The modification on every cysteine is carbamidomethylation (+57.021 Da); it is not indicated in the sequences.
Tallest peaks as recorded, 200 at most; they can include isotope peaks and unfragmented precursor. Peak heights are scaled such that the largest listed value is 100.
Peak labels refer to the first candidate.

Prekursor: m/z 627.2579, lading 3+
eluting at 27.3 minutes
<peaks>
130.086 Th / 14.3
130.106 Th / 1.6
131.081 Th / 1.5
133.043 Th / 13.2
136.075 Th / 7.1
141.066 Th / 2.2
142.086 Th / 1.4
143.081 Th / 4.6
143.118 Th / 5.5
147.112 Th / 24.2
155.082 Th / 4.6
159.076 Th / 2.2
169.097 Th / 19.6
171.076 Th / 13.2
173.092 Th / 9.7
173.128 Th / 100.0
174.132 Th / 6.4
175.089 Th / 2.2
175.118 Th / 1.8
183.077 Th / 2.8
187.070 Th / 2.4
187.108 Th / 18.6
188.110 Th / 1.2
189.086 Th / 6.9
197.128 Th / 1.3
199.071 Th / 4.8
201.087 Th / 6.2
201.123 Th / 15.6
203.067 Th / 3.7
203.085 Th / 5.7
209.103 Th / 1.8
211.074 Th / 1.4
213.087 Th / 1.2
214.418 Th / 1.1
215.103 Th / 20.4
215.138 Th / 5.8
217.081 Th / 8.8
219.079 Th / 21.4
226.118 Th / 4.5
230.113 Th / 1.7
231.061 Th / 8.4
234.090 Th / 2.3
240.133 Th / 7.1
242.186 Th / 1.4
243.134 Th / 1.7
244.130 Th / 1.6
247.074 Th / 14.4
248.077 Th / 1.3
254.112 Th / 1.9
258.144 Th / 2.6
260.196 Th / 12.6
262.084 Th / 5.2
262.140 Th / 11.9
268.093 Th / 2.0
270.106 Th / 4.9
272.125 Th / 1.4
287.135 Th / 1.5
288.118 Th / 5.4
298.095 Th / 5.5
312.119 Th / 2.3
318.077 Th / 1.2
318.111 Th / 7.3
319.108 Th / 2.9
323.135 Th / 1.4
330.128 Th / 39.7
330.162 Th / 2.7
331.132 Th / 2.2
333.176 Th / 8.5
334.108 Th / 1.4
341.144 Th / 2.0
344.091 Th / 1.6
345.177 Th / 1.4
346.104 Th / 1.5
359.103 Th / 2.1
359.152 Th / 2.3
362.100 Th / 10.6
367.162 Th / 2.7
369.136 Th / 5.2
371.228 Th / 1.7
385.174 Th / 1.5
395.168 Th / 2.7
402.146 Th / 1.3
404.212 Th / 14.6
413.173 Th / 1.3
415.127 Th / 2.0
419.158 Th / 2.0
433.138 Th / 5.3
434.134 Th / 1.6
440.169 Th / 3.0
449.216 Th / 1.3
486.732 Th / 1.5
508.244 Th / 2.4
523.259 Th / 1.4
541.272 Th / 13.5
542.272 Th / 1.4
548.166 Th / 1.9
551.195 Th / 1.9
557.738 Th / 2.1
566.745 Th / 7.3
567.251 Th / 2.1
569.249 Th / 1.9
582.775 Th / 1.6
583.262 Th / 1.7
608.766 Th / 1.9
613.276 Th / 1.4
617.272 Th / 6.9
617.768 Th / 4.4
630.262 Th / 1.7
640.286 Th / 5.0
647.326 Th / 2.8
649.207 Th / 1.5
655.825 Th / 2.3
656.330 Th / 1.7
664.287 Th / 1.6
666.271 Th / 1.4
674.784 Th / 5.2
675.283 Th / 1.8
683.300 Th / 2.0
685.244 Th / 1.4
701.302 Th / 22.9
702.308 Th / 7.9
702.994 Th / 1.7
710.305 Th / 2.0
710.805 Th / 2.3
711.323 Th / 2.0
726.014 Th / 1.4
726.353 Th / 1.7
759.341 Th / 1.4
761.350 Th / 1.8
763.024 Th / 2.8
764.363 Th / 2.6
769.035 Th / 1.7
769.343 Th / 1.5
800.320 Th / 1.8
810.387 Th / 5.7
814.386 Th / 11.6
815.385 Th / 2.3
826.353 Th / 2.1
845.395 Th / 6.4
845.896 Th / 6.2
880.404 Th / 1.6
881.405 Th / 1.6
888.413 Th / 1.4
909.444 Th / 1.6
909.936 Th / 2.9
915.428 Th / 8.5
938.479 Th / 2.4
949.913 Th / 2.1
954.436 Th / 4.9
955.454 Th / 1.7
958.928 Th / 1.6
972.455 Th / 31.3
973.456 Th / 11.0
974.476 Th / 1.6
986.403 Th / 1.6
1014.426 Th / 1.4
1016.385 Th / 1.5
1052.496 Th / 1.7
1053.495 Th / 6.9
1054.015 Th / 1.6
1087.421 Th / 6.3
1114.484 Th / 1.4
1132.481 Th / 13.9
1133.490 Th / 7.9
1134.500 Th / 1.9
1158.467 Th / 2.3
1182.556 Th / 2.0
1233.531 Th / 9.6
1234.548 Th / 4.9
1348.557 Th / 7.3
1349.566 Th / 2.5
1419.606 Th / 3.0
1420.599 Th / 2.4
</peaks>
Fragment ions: y1 = 147.112 | y2 = 262.140 | y3 = 333.176 | y4 = 404.212 | y5 = 541.272 | y6 = 701.302 | y7 = 814.386 | y8 = 915.428 | y9 = 972.455 | y9++ = 486.732 | y10 = 1132.481 | y10++ = 566.745 | y11 = 1233.531 | y11++ = 617.272 | y12 = 1348.557 | y12++ = 674.784 | y13 = 1419.606 | y13++ = 710.305 | b2 = 215.103 | b3 = 330.128 | y1-NH3 = 130.086 | y2-H2O = 244.130 | y5-H2O = 523.259 | y8-H2O++ = 449.216 | y9-H2O = 954.436 | y10-H2O++ = 557.738 | y12-NH3++ = 666.271 | b3-H2O = 312.119 | a2 = 187.108 | internal ADT-H2O = 270.106 | internal ADT = 288.118 | internal DMA = 318.111 | internal TCG = 319.108 | internal DDM = 362.100 | internal CHA = 369.136 | internal HAAD = 395.168 | internal MADT = 419.158 | internal DDMA = 433.138 | internal DTCG = 434.134 | internal CHAA = 440.169 | Imm-C(cam) = 133.043 | a2 M+1 = 188.110 | b3 M+1 = 331.132 | y5 M+1 = 542.272 | y10++ M+1 = 567.251 | y11++ M+1 = 617.768 | y12++ M+1 = 675.283 | y6 M+1 = 702.308 | y13++ M+1 = 710.805 | y7 M+1 = 815.385 | y9 M+1 = 973.456 | y10 M+1 = 1133.490 | y10 M+2 = 1134.500 | y12 M+1 = 1349.566 | y13 M+1 = 1420.599
Candidate peptides: {"VDDMADTCGTICHAADK": "secure, 99%"}
Mods: only the fixed ones | Formula: C73H118N22O30S3 | Monoisotopic mass: 1878.7546 Da | Backbone bonds with an ion: 15 of 16 | Observed mass: 1878.752 Da

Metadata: The sample derives from Homo sapiens. Conditions of this sample: clinical group: rheumatoid arthritis; material: CD14+ monocytes; treatment: tocilizumab; time: 4 months; method: LC-MS/MS Q Exactive. The spectra were recorded with HCD fragmentation.